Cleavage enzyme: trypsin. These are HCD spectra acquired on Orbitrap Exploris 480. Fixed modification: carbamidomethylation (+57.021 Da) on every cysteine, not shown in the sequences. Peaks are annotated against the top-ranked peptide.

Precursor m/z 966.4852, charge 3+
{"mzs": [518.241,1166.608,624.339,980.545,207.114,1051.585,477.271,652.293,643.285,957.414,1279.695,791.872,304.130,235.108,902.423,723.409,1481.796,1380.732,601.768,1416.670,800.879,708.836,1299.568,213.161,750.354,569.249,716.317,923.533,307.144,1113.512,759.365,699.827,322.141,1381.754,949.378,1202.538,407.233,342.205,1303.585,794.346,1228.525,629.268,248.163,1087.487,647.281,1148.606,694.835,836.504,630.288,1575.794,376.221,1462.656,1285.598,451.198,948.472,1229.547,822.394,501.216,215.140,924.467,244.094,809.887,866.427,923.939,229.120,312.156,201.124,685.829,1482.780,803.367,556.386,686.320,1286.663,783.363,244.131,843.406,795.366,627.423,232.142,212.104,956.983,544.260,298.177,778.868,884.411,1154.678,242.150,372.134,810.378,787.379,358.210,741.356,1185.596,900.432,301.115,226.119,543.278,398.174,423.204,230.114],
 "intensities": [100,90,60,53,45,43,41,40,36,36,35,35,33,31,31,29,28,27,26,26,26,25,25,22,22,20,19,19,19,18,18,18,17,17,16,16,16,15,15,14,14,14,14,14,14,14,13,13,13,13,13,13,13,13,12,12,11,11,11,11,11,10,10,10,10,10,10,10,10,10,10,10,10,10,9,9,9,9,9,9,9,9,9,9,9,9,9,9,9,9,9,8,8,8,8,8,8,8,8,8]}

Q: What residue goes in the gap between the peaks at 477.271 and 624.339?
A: A gap of 147.068 fits phenylalanine (F), residue mass 147.068.

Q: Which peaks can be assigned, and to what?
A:
* 248.163 = y2
* 376.221 = y3
* 477.271 = y4
* 624.339 = y5
* 723.409 = y6
* 836.504 = y7
* 923.533 = y8
* 980.545 = y9
* 1051.585 = y10
* 1166.608 = y11
* 1279.695 = y12
* 1380.732 = y13
* 1481.796 = y14
* 244.131 = b2
* 569.249 = b5
* 716.317 = b6
* 803.367 = b7
* 902.423 = b8
* 1087.487 = b10
* 544.260 = b10^2
* 1202.538 = b11
* 601.768 = b11^2
* 1303.585 = b12
* 652.293 = b12^2
* 1416.670 = b13
* 708.836 = b13^2
* 759.365 = b14^2
* 809.887 = b15^2
* 866.427 = b16^2
* 923.939 = b17^2
* 358.210 = y3-H2O
* 1148.606 = y11-H2O
* 226.119 = b2-H2O
* 884.411 = b8-H2O
* 643.285 = b12-H2O^2
* 699.827 = b13-H2O^2
* 750.354 = b14-H2O^2
* 800.879 = b15-H2O^2
* 201.124 = int. SL
* 207.114 = int. FS-CO
* 212.104 = int. TQ-H2O
* 213.161 = int. LV
* 215.140 = int. TL
* 229.120 = int. ID
* 230.114 = int. TQ
* 235.108 = int. FS
* 244.094 = int. QD
* 301.115 = int. GQD

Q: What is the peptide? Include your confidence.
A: {"KDGMHFSVGQDTLTTIDAGSLVFTQTK": "99%"}

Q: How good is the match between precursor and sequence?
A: By calculation the m/z is 966.4832, which means an error of +2.1 ppm.

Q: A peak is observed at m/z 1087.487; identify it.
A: That peak, m/z 1087.487, is b10: the first 10 residues (KDGMHFSVGQ), charge 1+.

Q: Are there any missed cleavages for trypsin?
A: Count: 1. Location: after K1.